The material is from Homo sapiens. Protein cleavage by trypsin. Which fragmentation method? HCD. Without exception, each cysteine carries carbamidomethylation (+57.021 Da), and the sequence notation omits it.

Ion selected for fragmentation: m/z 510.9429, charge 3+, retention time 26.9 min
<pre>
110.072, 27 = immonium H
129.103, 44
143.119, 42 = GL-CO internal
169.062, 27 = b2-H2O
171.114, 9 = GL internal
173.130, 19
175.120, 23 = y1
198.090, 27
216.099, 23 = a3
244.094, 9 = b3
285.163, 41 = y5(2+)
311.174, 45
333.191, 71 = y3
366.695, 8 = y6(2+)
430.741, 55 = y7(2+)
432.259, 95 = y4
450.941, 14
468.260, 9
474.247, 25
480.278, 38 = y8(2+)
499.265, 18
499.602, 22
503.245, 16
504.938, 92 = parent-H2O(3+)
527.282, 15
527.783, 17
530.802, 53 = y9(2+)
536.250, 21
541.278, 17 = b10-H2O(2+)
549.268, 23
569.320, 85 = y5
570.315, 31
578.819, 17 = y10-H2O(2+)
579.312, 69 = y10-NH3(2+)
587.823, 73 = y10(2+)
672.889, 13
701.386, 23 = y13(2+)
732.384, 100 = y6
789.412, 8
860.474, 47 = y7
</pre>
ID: EGGLNTVKYHVASR
Confidence: high
Molecular formula: C66H107N21O21; Precursor mass error: +7.7 ppm; Intensity explained: 74%; Backbone bonds with an ion: 11 of 13; Protein: Beta-1,4-galactosyltransferase 7 (B4GALT7, Q9UBV7); Location: 284-297; Protein's organism: Homo sapiens; Order taken from the database: A12-S13